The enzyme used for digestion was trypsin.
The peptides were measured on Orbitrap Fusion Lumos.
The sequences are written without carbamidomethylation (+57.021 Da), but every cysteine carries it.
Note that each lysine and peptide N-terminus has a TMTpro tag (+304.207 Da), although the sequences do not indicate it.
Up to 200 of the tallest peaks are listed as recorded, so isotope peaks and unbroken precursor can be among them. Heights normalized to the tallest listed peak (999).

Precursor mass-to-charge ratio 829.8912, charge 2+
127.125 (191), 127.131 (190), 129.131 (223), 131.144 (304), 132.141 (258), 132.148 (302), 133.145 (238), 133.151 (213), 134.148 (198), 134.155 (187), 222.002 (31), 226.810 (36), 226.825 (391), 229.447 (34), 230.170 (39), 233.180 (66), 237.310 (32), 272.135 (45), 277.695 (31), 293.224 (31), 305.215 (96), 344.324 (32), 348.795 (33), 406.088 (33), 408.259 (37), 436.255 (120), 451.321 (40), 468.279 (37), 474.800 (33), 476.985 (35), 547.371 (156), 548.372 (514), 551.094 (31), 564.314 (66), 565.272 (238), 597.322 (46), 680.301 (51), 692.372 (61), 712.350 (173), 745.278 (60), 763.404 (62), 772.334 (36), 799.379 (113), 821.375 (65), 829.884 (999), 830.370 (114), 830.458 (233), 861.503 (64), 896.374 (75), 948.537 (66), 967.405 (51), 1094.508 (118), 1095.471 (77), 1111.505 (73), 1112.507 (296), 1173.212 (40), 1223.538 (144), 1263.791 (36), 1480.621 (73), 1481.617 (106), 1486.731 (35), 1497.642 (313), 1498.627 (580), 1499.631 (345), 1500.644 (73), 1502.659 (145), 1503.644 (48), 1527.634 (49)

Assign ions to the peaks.
565.272 y4 | 680.301 y5 | 896.374 y7 | 967.405 y8 | 1095.471 y9 | 436.255 b1 | 564.314 b2 | 692.372 b3 | 763.404 b4 | 1094.508 b7 | 1223.538 b8 | 272.135 y2-17 | 408.259 a1 | 821.375 precursor-17^2 | 305.215 tag ion | 127.125 reporter | 127.131 reporter | 129.131 reporter | 131.144 reporter | 132.141 reporter | 132.148 reporter | 133.145 reporter | 133.151 reporter | 134.148 reporter | 134.155 reporter

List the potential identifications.
MQQASEDEFNR - 99%
Probable co-eluting peptide: YEDSPTDPK, charge 2, m/z 830.44; its peaks: 451.321 y1 | 548.372 y2 | 597.322 b2 | 712.350 b3 | 799.379 b4 | 861.503 y5 | 948.537 y6 | 1112.507 b7